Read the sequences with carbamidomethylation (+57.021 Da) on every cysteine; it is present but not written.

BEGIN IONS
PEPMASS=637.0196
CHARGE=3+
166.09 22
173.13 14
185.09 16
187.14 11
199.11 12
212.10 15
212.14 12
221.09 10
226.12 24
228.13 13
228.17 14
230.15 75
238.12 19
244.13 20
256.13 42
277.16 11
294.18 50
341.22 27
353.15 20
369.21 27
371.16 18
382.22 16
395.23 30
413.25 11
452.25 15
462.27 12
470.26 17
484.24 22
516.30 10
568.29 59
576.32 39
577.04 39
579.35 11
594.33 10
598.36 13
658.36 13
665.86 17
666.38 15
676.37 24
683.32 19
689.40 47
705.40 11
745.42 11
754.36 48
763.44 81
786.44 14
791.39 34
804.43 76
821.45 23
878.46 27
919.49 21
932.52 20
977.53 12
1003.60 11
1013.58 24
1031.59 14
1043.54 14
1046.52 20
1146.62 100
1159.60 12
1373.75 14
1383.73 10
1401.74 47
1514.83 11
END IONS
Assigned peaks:
- y1 +F, 166.09
- y2 +K, 294.18
- y3 +T, 395.23
- y5 +AI, 579.35
- y6 +S, 666.38
- y7 +P, 763.44
- y7++, 382.22
- y8 +D, 878.46
- y9 +V, 977.53
- b3 +AGV, 228.13
- b5 +KG, 413.25
- b6 +Y, 576.32
- b7 +L, 689.40
- b8 +D, 804.43
- b9 +K, 932.52
- b10 +V, 1031.59
- b10++, 516.30
- b11 +D, 1146.62
- b13++ +PS, 665.86
- b14 +A, 1401.74
- b15 +I, 1514.83
- y2-NH3, 277.16
- y7-H2O, 745.42
- b10-H2O, 1013.58
- b14-H2O, 1383.73
- a10, 1003.60
- a14, 1373.75
- int(PS), 185.09
- int(TK-H2O), 212.14
- int(GY), 221.09
- int(VK), 228.17
- int(TK), 230.15
- int(PSA-H2O), 238.12
- int(DK), 244.13
- int(PSA), 256.13
- int(PSAI), 369.21
- int(DPSA), 371.16
- int(KGYL), 462.27
- int(PSAIT), 470.26
- int(PSAITK), 598.36
Top hit: AGVKGYLDKVDPSAITKF 0.99
Mods: none; Chemical formula: C88H141N21O26; Calculated monoisotopic mass: 1908.0357 Da; Precursor error: +0.7 ppm; Matched intensity: 67%; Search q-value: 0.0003

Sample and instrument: The sample is from Caenorhabditis elegans. Sample details: strain: syp-4::ha(ie29); gfp::cosa-1(meIs8); genotype: HA-tagged SYP-4, GFP-tagged COSA-1; material: meiotic nuclei from germline; time: young adult (48 hours after L1); medium: peptone-enriched nematode growth medium with E. coli OP50; treatment: bait: anti-HA antibody (SYP-4::HA); extract: anti-HA immunoprecipitation, in-gel digestion. Protein cleavage by chymotrypsin.